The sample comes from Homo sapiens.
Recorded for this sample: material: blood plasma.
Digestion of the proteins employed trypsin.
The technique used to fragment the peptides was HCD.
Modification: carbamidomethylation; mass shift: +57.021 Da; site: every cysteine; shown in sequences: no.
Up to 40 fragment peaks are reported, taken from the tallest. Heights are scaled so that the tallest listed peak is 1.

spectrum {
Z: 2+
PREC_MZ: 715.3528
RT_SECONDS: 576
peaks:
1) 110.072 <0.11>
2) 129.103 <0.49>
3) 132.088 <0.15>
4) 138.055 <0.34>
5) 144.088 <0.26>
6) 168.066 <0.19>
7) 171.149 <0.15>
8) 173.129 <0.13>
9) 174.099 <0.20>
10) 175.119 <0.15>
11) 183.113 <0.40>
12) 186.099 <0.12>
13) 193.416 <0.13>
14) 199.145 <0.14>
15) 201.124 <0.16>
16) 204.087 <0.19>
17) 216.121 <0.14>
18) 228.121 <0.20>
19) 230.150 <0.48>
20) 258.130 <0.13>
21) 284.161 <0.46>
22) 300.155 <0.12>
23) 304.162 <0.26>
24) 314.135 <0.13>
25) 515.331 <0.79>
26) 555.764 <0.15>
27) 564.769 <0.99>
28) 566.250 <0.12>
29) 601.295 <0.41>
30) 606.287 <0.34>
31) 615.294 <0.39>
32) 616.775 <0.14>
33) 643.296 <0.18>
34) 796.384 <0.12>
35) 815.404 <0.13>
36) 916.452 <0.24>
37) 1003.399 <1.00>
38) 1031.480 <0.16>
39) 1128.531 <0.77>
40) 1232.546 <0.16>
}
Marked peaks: 815.404: y7, 916.452: y8 +T, 1031.480: y9 +D, 1128.531: y10 +P, 564.769: y10^2, 201.124: b2 +VT, 615.294: b6, 129.103: y1-H2O, 555.764: y10-H2O^2, 606.287: y11-H2O^2, 183.113: b2-H2O, 284.161: b3-H2O, 173.129: a2, 300.155: internal TTP, 314.135: internal TPD, 110.072: H immonium
Best candidate: VTTPDTSTTQHNK
Estimated confidence: probable, 90%
Competing matches: none close
Elemental formula: C58H96N18O24
Mass error: +4.6 ppm
Intensity explained: 46%
Bond coverage: 5 of 12
Organism: Homo sapiens
Precursor neutral mass: 1428.691 Da